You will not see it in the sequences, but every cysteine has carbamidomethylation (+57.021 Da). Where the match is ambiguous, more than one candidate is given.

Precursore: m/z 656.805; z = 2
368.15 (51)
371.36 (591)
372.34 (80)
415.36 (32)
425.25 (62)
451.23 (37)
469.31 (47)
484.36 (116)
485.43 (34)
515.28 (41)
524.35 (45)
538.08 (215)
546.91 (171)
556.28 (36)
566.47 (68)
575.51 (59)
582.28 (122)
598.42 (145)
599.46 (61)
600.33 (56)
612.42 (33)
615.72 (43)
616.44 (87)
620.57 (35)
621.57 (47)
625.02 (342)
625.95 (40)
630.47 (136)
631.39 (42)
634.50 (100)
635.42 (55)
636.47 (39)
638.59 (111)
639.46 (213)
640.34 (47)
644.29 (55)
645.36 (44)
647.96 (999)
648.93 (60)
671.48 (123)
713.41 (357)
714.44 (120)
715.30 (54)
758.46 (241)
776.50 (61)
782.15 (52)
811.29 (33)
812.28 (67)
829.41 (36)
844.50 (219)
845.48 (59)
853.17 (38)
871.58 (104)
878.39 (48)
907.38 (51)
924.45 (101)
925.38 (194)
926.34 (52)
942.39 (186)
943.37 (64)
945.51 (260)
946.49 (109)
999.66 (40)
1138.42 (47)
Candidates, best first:
1) YGM(+15.99)TMDNLPVR, very strong
Molecular formula: C55H89N15O18S2; Calculated mass: 1311.5951 Da; Intensity explained: 60%; Bond coverage: 8 of 10; Organism: Magallana gigas; Measured neutral mass: 1311.595 Da; Order not shown by the fragments: Y1-G2, P9-V10
Assignments: 368.15 = b3 | 371.36 = y3 | 372.34 = y3 isotope | 451.23 = b4-H2O | 469.31 = b4 | 484.36 = y4 | 485.43 = y4 isotope | 546.91 = y9^2 | 582.28 = b5-H2O | 598.42 = y5 | 599.46 = y5 isotope | 647.96 = parent-H2O^2 | 713.41 = y6 | 714.44 = y6 isotope | 715.30 = b6 | 811.29 = b7-H2O | 812.28 = b7-NH3 | 829.41 = b7 | 844.50 = y7 | 845.48 = y7 isotope | 924.45 = b8-H2O | 925.38 = b8-NH3 | 926.34 = b8-NH3 isotope | 942.39 = b8 | 943.37 = b8 isotope | 945.51 = y8 | 946.49 = y8 isotope | 1138.42 = b10

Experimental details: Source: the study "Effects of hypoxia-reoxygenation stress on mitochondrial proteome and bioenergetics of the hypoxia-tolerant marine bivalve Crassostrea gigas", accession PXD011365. Source organism: Magallana gigas. Experimental condition: material: gill mitochondria; extract: phosphoprotein-enriched mitochondrial proteins. enzyme=trypsin. The peptide ions were fragmented by CID. Fragment m/z values are accurate only to about 0.5.